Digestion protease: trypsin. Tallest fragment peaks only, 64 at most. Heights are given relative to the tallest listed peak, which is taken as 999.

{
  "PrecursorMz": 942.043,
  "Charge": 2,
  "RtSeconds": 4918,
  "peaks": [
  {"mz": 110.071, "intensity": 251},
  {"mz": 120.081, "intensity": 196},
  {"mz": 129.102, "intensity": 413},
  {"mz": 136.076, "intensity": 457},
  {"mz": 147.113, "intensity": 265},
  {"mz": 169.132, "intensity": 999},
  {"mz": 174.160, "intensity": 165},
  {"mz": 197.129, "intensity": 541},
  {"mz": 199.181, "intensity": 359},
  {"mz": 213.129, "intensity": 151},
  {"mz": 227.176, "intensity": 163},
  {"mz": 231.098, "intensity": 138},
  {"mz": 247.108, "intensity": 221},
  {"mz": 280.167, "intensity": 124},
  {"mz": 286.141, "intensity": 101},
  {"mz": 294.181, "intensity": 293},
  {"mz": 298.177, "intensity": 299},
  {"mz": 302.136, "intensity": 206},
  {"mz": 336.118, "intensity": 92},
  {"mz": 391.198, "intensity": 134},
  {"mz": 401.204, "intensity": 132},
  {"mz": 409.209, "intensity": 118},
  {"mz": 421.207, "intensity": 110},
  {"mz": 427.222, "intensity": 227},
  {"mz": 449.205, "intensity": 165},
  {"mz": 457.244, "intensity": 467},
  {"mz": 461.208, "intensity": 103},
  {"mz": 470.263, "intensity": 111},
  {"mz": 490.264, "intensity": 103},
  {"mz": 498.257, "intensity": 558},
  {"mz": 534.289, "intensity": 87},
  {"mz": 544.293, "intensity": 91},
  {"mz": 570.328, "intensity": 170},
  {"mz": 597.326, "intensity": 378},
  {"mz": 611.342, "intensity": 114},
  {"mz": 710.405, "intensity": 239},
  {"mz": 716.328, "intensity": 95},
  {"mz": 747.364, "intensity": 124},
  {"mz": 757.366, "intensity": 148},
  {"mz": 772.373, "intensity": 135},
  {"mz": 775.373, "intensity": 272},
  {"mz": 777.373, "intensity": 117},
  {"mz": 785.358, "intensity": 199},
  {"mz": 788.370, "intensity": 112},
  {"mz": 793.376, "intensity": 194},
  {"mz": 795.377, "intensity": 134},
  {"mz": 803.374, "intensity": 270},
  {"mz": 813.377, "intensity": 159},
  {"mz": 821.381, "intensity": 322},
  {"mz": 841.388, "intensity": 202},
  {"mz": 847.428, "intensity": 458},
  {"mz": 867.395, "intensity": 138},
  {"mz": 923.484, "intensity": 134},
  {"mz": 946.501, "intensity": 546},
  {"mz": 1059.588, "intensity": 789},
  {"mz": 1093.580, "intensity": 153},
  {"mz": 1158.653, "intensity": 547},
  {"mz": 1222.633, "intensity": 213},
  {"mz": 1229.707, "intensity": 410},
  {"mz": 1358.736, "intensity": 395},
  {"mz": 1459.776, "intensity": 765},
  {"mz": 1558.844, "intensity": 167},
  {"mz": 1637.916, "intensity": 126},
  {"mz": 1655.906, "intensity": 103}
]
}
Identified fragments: 147.113 = y1, 294.181 = y2, 457.244 = y3, 570.328 = y4, 847.428 = y6, 946.501 = y7, 1059.588 = y8, 1158.653 = y9, 1358.736 = y11, 1459.776 = y12, 1558.844 = y13, 1655.906 = y14, 227.176 = b2, 129.102 = y1-H2O, 199.181 = a2, 169.132 = PV-CO internal, 197.129 = PV internal, 231.098 = TE internal, 280.167 = PVT-H2O internal, 298.177 = PVT internal, 302.136 = TEA internal, 391.198 = NYI internal, 401.204 = VTEA internal, 490.264 = LVNY internal, 498.257 = PVTEA internal, 597.326 = PVTEAV internal, 120.081 = imm F, 136.076 = imm Y
Match: LIPVTEAVLVNYIYFK picked at isotope +1
Reliability: 90%
Modified residues: none; Calculated mass: 1881.0652 Da; Matched intensity: 63%; Observed mass: 1882.071 Da (M+1 peak); Residues whose order the peaks leave open: E6-A7, N11-Y12